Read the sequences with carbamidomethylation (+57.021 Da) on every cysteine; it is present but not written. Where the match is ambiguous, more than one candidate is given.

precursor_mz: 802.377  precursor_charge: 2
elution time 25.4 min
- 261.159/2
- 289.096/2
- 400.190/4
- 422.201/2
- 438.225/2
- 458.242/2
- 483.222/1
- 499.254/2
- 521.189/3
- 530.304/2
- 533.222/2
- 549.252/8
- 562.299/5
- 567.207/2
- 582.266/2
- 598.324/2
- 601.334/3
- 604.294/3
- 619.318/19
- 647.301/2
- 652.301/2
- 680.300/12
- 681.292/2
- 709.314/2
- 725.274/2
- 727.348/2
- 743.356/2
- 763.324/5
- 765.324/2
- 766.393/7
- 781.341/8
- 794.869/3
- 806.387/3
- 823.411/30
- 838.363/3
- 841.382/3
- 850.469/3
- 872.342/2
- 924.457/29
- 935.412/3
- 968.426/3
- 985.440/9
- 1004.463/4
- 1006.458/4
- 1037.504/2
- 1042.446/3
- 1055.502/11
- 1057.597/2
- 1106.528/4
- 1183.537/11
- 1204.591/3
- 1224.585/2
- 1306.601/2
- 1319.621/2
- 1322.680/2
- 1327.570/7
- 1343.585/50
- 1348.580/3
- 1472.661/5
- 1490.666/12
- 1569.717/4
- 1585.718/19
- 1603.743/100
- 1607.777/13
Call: IFCQMTGFGGTTQR
P(correct): 99%
Lower-ranked matches: none
Mods: only the fixed ones | Molecular formula: C68H106N20O21S2 | Explained intensity: 73% | Residues whose order the peaks leave open: G10-R14
Labelled peaks:
- 261.159/2 = b2
- 289.096/2 = int(CQ)
- 400.190/4 = unassigned
- 422.201/2 = unassigned
- 438.225/2 = unassigned
- 458.242/2 = unassigned
- 483.222/1 = unassigned
- 499.254/2 = unassigned
- 521.189/3 = int(CQMT)
- 530.304/2 = unassigned
- 533.222/2 = unassigned
- 549.252/8 = b4
- 562.299/5 = y5
- 567.207/2 = int(FCQM)
- 582.266/2 = unassigned
- 598.324/2 = unassigned
- 601.334/3 = unassigned
- 604.294/3 = unassigned
- 619.318/19 = y6
- 647.301/2 = unassigned
- 652.301/2 = a5
- 680.300/12 = b5
- 681.292/2 = unassigned
- 709.314/2 = unassigned
- 725.274/2 = unassigned
- 727.348/2 = unassigned
- 743.356/2 = unassigned
- 763.324/5 = b6-H2O
- 765.324/2 = unassigned
- 766.393/7 = y7
- 781.341/8 = b6
- 794.869/3 = unassigned
- 806.387/3 = y8-NH3
- 823.411/30 = y8
- 838.363/3 = b7
- 841.382/3 = unassigned
- 850.469/3 = unassigned
- 872.342/2 = unassigned
- 924.457/29 = y9
- 935.412/3 = unassigned
- 968.426/3 = unassigned
- 985.440/9 = b8
- 1004.463/4 = unassigned
- 1006.458/4 = unassigned
- 1037.504/2 = y10-H2O
- 1042.446/3 = b9
- 1055.502/11 = y10
- 1057.597/2 = unassigned
- 1106.528/4 = unassigned
- 1183.537/11 = y11
- 1204.591/3 = unassigned
- 1224.585/2 = unassigned
- 1306.601/2 = unassigned
- 1319.621/2 = unassigned
- 1322.680/2 = unassigned
- 1327.570/7 = unassigned
- 1343.585/50 = y12
- 1348.580/3 = unassigned
- 1472.661/5 = y13-H2O
- 1490.666/12 = y13
- 1569.717/4 = unassigned
- 1585.718/19 = unassigned
- 1603.743/100 = precursor
- 1607.777/13 = unassigned

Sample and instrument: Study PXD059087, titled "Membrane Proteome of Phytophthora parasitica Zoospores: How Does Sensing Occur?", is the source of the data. Taxonomy: Phytophthora nicotianae. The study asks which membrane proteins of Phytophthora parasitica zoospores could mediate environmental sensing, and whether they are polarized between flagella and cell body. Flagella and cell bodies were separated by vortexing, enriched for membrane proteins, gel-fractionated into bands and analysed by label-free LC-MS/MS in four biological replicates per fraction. Sample details: material: zoospore flagella membrane fraction; time: zoospore stage; medium: V8 liquid medium, then 2% water agar for 7 days, zoospores released in water; extract: membrane-enriched (Mem-PER), SDS-PAGE gel band in-gel tryptic digest. Digest: trypsin. Instrument | timsTOF Pro.